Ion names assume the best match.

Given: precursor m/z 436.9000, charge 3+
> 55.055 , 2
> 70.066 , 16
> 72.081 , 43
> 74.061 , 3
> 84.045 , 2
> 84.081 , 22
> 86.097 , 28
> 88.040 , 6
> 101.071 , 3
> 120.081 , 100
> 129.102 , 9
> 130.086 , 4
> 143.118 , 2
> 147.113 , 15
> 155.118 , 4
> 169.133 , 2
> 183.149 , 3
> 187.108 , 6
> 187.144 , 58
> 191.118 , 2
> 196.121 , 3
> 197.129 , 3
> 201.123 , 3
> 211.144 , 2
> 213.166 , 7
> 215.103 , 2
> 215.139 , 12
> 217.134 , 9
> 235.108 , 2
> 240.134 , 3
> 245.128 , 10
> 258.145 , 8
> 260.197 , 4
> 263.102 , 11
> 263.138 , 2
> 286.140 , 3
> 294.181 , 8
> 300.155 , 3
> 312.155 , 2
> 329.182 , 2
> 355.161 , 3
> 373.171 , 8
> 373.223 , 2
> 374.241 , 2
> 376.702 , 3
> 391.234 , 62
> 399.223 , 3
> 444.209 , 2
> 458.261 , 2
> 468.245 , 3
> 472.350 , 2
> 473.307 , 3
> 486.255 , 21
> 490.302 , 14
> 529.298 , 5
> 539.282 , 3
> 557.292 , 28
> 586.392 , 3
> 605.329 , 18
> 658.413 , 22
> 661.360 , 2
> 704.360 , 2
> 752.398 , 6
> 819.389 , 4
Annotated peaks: 70.066 = imm P, 72.081 = imm V, 74.061 = y1++, 84.045 = imm E-H2O, 84.081 = imm K-NH3, 86.097 = imm L/I, 88.040 = imm D, 120.081 = imm F, 129.102 = y1-H2O, 130.086 = y1-NH3, 147.113 = y1, 169.133 = internal VP-CO, 187.108 = internal DV-CO, 196.121 = y3++, 197.129 = internal VP, 215.103 = internal DV, 217.134 = internal PF-CO, 235.108 = internal FD-CO, 240.134 = b2-H2O, 245.128 = internal PF, 258.145 = b2, 263.102 = internal FD, 294.181 = y2, 300.155 = internal DLA, 312.155 = internal DVP, 355.161 = b3-H2O, 373.171 = b3, 373.223 = y3-H2O, 376.702 = y6++, 391.234 = y3, 458.261 = a4, 468.245 = b4-H2O, 486.255 = b4, 490.302 = y4, 529.298 = a5, 539.282 = b5-H2O, 557.292 = b5, 605.329 = y5, 704.360 = b6, 752.398 = y6, 819.389 = b7
Peptide matches: {"KEDLAFDVPFK": "confident, 99%"}
Modified residues: none | Calculated monoisotopic mass: 1307.6762 Da | Mass error: +1.5 ppm | Explained intensity: 77% | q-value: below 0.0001 | Organism: Cryptococcus neoformans | Residues the ladder does not order: K1-E2

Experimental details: The sample analysed here came from Cryptococcus neoformans VNI. Sample conditions: strain: clinical isolate 2807 (VNI); material: cytoplasmic protein extract of yeast cells; medium: minimal medium. The proteins underwent trypsin digestion. Measured on Q Exactive HF.